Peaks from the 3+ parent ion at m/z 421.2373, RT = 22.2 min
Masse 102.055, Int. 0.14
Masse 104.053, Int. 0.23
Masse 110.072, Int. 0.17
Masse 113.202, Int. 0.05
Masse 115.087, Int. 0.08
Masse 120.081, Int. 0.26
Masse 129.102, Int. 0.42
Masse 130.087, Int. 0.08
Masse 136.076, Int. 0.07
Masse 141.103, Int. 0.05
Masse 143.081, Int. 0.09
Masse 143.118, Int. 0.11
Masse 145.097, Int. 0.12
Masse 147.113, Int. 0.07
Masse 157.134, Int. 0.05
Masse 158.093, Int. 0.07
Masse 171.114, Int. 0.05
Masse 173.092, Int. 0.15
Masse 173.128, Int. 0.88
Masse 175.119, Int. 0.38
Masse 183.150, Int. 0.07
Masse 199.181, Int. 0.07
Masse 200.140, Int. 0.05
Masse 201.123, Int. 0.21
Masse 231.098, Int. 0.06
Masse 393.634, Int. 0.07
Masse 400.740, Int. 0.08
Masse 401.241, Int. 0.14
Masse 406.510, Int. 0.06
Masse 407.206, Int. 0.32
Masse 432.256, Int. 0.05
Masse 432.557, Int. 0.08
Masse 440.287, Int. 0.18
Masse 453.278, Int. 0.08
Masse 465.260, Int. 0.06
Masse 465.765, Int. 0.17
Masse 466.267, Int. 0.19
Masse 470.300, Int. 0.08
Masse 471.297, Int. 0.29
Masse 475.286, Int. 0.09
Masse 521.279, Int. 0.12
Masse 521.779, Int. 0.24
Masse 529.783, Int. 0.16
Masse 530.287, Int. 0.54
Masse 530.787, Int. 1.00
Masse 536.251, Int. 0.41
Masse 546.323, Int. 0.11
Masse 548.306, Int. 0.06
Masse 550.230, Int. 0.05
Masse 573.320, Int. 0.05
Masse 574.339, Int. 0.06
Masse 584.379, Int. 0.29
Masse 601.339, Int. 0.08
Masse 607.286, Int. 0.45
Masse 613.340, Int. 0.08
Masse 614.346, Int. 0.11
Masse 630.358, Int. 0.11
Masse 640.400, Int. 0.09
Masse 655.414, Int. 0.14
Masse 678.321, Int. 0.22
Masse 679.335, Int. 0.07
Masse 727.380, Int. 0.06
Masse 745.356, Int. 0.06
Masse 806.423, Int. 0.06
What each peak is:
y1: 175.12
y3: 407.21
y4: 536.25
y5: 607.29
y6: 678.32
b5: 471.30
b6: 584.38
b7: 655.41
y1-NH3: 158.09
b5-H2O: 453.28
E immonium: 102.06
M immonium: 104.05
Matches:
#1 KTALGLAAETMR | 99%
Molecular formula: C53H96N16O17S | Monoisotopic mass: 1260.6860 Da | Stretches of unproven order: K1-G5, T10-M11

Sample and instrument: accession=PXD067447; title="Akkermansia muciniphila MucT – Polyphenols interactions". Organism of origin: Akkermansia muciniphila ATCC BAA-835. The sample: strain: MucT (ATCC BAA-835); material: cells; medium: basal medium; treatment: vehicle control; time: 21 h. Protease: trypsin. Fragmentation was carried out by HCD, with Orbitrap Exploris 480 as the instrument.